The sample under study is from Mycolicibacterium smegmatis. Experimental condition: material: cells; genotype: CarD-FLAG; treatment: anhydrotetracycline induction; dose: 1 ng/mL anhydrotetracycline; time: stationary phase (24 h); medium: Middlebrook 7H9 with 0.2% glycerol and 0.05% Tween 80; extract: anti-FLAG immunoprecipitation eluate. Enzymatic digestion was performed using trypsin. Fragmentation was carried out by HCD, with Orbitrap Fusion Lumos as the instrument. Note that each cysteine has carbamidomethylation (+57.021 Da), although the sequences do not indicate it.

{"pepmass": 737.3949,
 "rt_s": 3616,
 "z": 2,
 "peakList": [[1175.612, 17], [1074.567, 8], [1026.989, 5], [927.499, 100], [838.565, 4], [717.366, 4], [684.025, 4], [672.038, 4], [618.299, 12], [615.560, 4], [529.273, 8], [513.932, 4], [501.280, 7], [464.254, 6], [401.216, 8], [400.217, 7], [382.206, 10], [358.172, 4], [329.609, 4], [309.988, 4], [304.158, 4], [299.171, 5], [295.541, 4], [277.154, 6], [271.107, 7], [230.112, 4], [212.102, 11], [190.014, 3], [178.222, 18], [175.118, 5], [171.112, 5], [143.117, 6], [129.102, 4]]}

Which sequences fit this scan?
{"GLQTFPLVGWAER": "99%"}

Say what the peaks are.
143.117 -> a2; 171.112 -> b2; 175.118 -> y1; 212.102 -> internal QT-H2O; 230.112 -> internal QT; 299.171 -> b3; 304.158 -> y2; 358.172 -> y3-NH3; 382.206 -> b4-H2O; 400.217 -> b4; 464.254 -> y8²⁺; 529.273 -> b5-H2O; 618.299 -> y5; 717.366 -> y6; 927.499 -> y8; 1074.567 -> y9; 1175.612 -> y10

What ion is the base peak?
m/z 927.499 = y8; the last 8 residues (PLVGWAER), charge 1+.